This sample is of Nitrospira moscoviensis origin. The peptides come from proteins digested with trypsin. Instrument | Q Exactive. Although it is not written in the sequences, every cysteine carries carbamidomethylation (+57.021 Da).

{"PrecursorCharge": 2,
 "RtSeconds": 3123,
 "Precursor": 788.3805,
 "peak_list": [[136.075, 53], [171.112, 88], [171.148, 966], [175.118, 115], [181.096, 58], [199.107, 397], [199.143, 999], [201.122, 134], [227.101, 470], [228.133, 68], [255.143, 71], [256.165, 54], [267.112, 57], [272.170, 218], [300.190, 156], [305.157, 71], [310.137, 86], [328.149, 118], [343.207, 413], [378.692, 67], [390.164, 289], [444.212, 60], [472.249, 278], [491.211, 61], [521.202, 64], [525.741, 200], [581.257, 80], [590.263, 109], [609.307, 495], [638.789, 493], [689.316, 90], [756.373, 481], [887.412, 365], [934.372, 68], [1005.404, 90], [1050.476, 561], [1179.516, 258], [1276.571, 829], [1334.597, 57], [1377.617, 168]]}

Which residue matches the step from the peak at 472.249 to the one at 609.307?
Here the gap is 137.058, a match for histidine (H) with its residue mass of 137.059.

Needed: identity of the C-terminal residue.
Arginine (R)

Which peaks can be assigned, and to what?
175.118 = y1, 272.170 = y2, 343.207 = y3, 472.249 = y4, 609.307 = y5, 756.373 = y6, 378.692 = y6++, 887.412 = y7, 444.212 = y7++, 1050.476 = y8, 525.741 = y8++, 1179.516 = y9, 590.263 = y9++, 1276.571 = y10, 638.789 = y10++, 1377.617 = y11, 689.316 = y11++, 199.143 = b2, 300.190 = b3, 255.143 = y2-NH3, 581.257 = y9-H2O++, 171.148 = a2, 171.112 = internal TP-CO, 181.096 = internal TP-H2O, 199.107 = internal TP, 201.122 = internal VT, 227.101 = internal PE, 310.137 = internal TPE-H2O, 328.149 = internal TPE, 390.164 = internal PEY, 491.211 = internal TPEY, 521.202 = internal PEYM, 136.075 = immonium Y

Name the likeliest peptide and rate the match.
VVTPEYMFHEAPR
Confidence: confident
Not ruled out: none close

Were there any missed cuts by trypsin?
None.

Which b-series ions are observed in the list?
b2 and b3.